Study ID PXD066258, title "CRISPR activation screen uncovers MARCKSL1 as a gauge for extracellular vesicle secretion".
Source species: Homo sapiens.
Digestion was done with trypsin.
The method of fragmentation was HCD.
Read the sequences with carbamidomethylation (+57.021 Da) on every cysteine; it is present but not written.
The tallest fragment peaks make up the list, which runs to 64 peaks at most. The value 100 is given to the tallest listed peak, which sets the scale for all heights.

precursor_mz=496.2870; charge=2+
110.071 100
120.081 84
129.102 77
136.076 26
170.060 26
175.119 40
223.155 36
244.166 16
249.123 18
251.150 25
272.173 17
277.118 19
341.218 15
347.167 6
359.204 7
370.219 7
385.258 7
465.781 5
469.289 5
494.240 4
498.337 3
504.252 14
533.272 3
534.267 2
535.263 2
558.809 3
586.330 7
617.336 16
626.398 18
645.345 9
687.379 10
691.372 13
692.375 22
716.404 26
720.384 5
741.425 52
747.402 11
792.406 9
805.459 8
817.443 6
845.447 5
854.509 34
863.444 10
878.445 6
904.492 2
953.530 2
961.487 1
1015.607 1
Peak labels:
y1	175.119
y2	272.173
y3	385.258
y4	498.337
y5	626.398
y6	741.425
y7	854.509
b2	251.150
b4	494.240
b7	817.443
a2	223.155
imm. H	110.071
Call: HLDQIIPR
Chance of being right: 0.99
Calculated monoisotopic mass: 990.5611 Da; Mass error: -1.6 ppm; Backbone bonds with an ion: 7 of 7; Source protein: Stalled ribosome sensor GCN1 (GCN1, Q92616); Observed mass: 990.559 Da; Order not fixed by the main ion series: none